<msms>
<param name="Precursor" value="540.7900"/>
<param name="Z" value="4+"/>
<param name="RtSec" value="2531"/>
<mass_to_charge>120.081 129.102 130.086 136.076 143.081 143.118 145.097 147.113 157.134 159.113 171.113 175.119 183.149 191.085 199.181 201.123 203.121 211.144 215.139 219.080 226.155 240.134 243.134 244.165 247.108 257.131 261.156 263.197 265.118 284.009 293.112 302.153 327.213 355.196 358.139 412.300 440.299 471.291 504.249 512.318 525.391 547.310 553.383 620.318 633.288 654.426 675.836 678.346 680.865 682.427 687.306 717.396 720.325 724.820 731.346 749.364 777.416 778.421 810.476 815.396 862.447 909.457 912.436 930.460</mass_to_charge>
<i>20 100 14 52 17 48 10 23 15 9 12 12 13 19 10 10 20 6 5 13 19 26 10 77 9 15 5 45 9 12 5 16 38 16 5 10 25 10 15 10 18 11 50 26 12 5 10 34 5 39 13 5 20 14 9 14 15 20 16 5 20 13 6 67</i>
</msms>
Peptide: (ac)-KRILEQYEKPLSEMEPK
Confidence: 99%
Not ruled out: none in contention
PTMs: acetylation on the N-terminus | Matched intensity: 62% | Bond coverage: 12 of 16 | Taxon: Homo sapiens | Residues the ladder does not order: Y7-K9, P10-L11, M14-E15
Annotated peaks: 147.11 y1 | 244.17 y2 | 504.25 y4 | 633.29 y5 | 720.33 y6 | 930.46 y8 | 675.84 y11^2 | 171.11 b1 | 327.21 b2 | 440.30 b3 | 553.38 b4 | 682.43 b5 | 810.48 b6 | 129.10 y1-H2O | 130.09 y1-NH3 | 226.16 y2-H2O | 355.20 y3-H2O | 815.40 y7-H2O | 731.35 y12-NH3^2 | 143.12 a1 | 412.30 a3 | 525.39 a4 | 654.43 a5 | 183.15 internal PL-CO | 201.12 internal LS | 211.14 internal PL | 215.14 internal LE-CO | 243.13 internal LE | 265.12 internal YE-CO | 293.11 internal YE | 512.32 internal RILE | 687.31 internal PLSEME | 136.08 Y immonium

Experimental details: The sample was obtained from Homo sapiens. The data were collected using HCD fragmentation.